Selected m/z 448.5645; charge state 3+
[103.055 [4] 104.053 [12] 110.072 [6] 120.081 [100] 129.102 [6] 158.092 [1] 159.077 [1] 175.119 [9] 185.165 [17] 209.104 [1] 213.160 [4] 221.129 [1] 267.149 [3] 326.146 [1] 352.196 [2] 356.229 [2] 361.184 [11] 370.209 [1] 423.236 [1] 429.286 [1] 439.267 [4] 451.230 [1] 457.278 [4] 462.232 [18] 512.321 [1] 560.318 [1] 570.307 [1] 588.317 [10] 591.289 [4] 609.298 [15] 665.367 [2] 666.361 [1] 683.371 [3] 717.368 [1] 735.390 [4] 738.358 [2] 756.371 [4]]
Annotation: 175.119 is y_1 +R, 361.184 is y_3 +GE, 462.232 is y_4 +T, 609.298 is y_5 +F, 756.371 is y_6 +F, 356.229 is b_4, 457.278 is b_5 +T, 588.317 is b_6 +M, 735.390 is b_7 +F, 158.092 is y_1-NH3, 591.289 is y_5-H2O, 738.358 is y_6-H2O, 120.081 is b_3-H2O²⁺, 439.267 is b_5-H2O, 570.307 is b_6-H2O, 717.368 is b_7-H2O, 429.286 is a_5, 159.077 is internal TG, 104.053 is imm M
Call: KAGVTMFFTGER, probability 0.99
Molecular formula: C60H94N16O17S | Calculated monoisotopic mass: 1342.6704 Da | Precursor error: +1.0 ppm | Share of listed intensity explained: 78% | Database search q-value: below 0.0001

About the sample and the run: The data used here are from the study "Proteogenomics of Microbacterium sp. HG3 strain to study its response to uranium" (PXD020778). The biological source of the sample is Microbacterium sp. Recorded for this sample: strain: HG3. Digestion protease: trypsin. Instrument for these spectra: Q Exactive HF.